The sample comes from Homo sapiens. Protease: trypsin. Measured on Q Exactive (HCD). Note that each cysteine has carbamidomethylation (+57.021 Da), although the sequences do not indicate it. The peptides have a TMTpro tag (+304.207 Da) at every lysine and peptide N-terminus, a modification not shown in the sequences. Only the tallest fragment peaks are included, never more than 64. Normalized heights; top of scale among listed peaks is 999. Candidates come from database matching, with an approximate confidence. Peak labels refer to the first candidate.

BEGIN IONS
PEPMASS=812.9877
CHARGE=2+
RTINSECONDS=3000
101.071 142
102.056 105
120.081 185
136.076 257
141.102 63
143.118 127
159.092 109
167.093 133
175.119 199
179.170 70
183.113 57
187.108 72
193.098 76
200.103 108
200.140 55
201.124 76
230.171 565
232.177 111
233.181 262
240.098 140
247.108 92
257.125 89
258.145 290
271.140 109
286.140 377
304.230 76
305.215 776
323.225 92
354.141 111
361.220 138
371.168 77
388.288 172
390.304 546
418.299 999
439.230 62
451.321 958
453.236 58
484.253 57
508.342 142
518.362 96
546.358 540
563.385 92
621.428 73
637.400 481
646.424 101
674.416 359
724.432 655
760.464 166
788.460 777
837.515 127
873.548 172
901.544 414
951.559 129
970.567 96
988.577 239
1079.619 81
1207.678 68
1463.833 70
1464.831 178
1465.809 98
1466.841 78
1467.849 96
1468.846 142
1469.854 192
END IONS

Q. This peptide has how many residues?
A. It contains 8 residues.

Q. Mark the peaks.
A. b1 (418.299), y1 (451.321), b4 (788.460), tag ion (305.215), y3 (724.432), a1 (390.304), b2 (546.358), y2 (637.400), b5 (901.544), b3 (674.416), b6 (988.577), a5 (873.548), a4 (760.464), imm Q (101.071), y5 (951.559), y4 (837.515), imm W (159.092), a3 (646.424), b6-H2O (970.567), a2 (518.362), internal QQ (257.125), y6 (1079.619), internal QQN (371.168), internal IS (201.124), y7 (1207.678), internal QQNI (484.253), internal IS-H2O (183.113)

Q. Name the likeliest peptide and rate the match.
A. LQQNISWK
Conf.: 0.99
Other contenders: -

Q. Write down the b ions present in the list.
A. b1, b2, b3, b4, b5 and b6.

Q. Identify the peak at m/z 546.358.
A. The peak at m/z 546.358 is assigned to b2, which represents the first 2 residues (LQ), charge 1+.

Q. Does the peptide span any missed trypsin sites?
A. No site was missed.